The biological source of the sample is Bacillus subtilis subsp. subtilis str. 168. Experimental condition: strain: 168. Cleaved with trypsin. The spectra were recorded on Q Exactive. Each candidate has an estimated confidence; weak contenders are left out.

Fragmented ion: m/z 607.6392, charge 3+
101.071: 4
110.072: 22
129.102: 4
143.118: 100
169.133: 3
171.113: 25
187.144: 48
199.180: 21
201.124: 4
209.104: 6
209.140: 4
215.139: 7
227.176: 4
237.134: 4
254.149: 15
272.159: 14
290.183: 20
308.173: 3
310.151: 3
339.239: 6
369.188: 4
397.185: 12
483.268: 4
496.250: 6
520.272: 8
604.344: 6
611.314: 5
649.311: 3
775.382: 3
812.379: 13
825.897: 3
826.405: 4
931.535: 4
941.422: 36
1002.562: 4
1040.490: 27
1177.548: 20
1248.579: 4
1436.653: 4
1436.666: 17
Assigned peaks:
- immonium H, 110.072
- a2, 143.118
- b2, 171.113
- int(IT-CO), 187.144
- int(IS), 201.124
- int(AH), 209.104
- int(HV-CO), 209.140
- int(IT), 215.139
- int(HV), 237.134
- b3-H2O, 254.149
- b3, 272.159
- y2, 290.183
- int(AHV), 308.173
- int(TAH), 310.151
- int(STAH), 397.185
- y4, 520.272
- y5, 649.311
- y13++, 775.382
- y6, 812.379
- y14++, 825.897
- y14++ iso1, 826.405
- y7, 941.422
- y8, 1040.490
- y9, 1177.548
- y10, 1248.579
- y12, 1436.666
Top candidate: GITISTAHVEYETETR(me) 45%; else GITISTAHVEYETE(me)TR 40%
Source protein: Elongation factor Tu (tuf, P33166); Position in protein: 61-76